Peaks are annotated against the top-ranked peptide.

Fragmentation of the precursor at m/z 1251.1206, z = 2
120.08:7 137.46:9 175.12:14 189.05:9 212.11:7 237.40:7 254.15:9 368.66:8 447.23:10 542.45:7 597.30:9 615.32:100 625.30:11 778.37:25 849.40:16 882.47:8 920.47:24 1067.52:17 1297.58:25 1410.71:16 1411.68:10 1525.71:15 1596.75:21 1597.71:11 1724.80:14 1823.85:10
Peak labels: 120.08: imm. F | 175.12: y1 | 254.15: b3-H2O | 447.23: y5 | 597.30: y7-H2O | 615.32: y7 | 778.37: y8 | 849.40: y9 | 920.47: y10 | 1067.52: y11 | 1410.71: y14 | 1525.71: y15 | 1596.75: y16 | 1724.80: y17 | 1823.85: y18
Ranked matches:
1) GLTTASFVQADITEFAAYPAGSAGR (confidence 90%)
Modified residues: none
Precursor error: +1.3 ppm
Backbone bonds with an ion: 12 of 24
Residues the ladder does not order: G1-F7, I12-E14, P19-A20, G21-G24

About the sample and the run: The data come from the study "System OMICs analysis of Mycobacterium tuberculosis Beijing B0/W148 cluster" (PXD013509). Sample organism: Mycobacterium tuberculosis. Conditions of this sample: material: cells; medium: Middlebrook 7H9 with OADC; extract: whole-cell lysate, in-gel trypsin digest. The enzyme used for digestion was trypsin. Data acquired on Q Exactive.